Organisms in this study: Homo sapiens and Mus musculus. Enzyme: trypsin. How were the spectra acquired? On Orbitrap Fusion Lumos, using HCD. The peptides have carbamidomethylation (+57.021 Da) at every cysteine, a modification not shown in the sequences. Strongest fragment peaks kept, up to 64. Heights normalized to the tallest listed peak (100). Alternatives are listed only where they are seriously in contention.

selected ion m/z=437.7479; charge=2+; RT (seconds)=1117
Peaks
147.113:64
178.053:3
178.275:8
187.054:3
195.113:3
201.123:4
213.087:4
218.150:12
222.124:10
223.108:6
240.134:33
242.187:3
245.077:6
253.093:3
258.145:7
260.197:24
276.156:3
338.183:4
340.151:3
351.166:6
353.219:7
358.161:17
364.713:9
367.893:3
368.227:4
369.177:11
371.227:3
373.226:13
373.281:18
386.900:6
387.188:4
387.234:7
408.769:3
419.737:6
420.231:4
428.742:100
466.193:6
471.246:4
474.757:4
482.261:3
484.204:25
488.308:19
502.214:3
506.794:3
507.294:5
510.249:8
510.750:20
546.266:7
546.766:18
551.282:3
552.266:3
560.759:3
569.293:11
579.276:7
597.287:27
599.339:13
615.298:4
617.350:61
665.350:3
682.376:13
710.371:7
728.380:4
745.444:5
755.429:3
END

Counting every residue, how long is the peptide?
Residue count: 7.

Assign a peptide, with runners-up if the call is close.
EKEDLLK (0.99)

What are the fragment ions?
428.742 precursor-H2O^2, 147.113 y1, 617.350 y5, 240.134 b2-H2O, 597.287 b5-H2O, 484.204 b4-H2O, 260.197 y2, 488.308 y4, 373.281 y3, 358.161 int. EDL, 373.226 y6^2, 599.339 y5-H2O, 369.177 b3-H2O, 364.713 y6-NH3^2, 710.371 b6-H2O, 258.145 b2, 245.077 int. ED, 745.444 y6, 728.380 b6, 387.188 b3, 615.298 b5, 471.246 int. EDLL, 340.151 int. EDL-H2O, 502.214 b4, 242.187 y2-H2O

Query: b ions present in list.
b2, b3, b4, b5 and b6.

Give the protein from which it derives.
Centlein (CNTLN, Q9NXG0, Homo sapiens), residues 1050 to 1056; the same sequence is also encoded elsewhere (other genes: 5).